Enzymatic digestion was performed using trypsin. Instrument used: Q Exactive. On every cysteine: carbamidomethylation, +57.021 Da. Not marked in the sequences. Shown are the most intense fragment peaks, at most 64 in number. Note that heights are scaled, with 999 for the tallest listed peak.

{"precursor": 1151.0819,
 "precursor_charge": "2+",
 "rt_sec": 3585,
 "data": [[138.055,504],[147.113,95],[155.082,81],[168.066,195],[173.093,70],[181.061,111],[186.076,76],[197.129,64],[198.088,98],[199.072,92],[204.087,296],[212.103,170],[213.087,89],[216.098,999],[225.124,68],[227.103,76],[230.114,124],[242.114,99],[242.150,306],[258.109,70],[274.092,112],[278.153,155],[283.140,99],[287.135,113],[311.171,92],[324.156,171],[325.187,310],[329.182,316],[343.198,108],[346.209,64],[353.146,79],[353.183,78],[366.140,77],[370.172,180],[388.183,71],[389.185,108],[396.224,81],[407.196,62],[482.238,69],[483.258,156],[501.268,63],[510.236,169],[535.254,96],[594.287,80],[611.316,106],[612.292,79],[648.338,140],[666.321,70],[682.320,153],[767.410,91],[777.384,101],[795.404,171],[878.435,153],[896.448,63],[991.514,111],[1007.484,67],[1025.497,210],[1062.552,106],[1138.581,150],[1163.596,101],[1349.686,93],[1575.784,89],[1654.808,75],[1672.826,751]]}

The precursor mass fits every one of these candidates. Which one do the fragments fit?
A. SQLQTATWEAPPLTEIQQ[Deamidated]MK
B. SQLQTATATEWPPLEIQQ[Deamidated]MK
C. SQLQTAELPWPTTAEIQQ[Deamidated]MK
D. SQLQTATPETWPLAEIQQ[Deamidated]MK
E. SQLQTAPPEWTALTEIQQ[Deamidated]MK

E, that is, SQLQTAPPEWTALTEIQQ[Deamidated]MK. In terms of matched b and y ions, the counts are 11 for A, 9 for B, 9 for C, 9 for D and 15 for E.

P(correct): 95%
Marked peaks:
y(1)	147.113
int(TA-H2O)	155.082
int(TA)	173.093
b(2)-H2O	198.088
b(2)-NH3	199.072
int(QT-H2O)	212.103
b(2)	216.098
int(PE)	227.103
int(QT)	230.114
int(QL)	242.150
int(QQ[Deamidated])	258.109
y(2)	278.153
b(3)-H2O	311.171
int(PPE)	324.156
int(LQT-H2O)	325.187
b(3)	329.182
int(LQT)	343.198
y(3)-H2O	389.185
y(3)	407.196
int(PPEW)	510.236
y(4)	535.254
b(6)-H2O	611.316
y(5)	648.338
int(PPEWTA)	682.320
y(6)	777.384
y(7)	878.435
y(8)	991.514
y(9)	1062.552
y(10)	1163.596
y(11)	1349.686
y(13)	1575.784
y(14)-H2O	1654.808
y(14)	1672.826